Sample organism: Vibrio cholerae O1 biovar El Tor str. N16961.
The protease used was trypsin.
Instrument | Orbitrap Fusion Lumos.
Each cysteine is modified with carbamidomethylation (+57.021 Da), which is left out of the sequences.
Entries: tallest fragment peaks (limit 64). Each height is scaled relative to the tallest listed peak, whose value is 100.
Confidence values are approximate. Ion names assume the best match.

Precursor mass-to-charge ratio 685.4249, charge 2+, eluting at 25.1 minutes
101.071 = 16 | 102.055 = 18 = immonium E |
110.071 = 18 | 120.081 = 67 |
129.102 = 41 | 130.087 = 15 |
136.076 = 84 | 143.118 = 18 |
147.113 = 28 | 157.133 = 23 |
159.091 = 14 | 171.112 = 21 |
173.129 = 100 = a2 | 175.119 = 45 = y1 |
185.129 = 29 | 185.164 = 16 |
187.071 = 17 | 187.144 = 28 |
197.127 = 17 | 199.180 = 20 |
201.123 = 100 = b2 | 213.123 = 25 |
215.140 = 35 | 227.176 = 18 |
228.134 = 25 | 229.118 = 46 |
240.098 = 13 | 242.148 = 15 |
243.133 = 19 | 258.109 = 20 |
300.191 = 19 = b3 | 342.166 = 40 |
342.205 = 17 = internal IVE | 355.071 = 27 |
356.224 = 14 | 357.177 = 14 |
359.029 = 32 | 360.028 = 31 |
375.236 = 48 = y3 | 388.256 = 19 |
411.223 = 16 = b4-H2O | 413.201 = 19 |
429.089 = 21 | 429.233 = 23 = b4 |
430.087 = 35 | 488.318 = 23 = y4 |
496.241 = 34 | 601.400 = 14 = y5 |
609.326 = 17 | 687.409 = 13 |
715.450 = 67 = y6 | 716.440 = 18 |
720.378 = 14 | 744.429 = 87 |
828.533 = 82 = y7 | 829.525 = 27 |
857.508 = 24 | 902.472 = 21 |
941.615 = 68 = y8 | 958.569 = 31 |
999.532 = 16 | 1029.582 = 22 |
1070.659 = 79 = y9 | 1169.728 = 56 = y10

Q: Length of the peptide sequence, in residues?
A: A total of 12 residues.

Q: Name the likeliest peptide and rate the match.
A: SIVELLNLISLR
Certainty: 0.99

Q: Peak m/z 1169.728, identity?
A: That's y10 at m/z 1169.728, in other words the last 10 residues (VELLNLISLR), charge 1+.

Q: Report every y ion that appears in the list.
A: y1, y3, y4, y5, y6, y7, y8, y9 and y10.

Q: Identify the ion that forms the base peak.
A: What appears at m/z 173.129 is a2, namely the first 2 residues (SI), charge 1+, minus CO.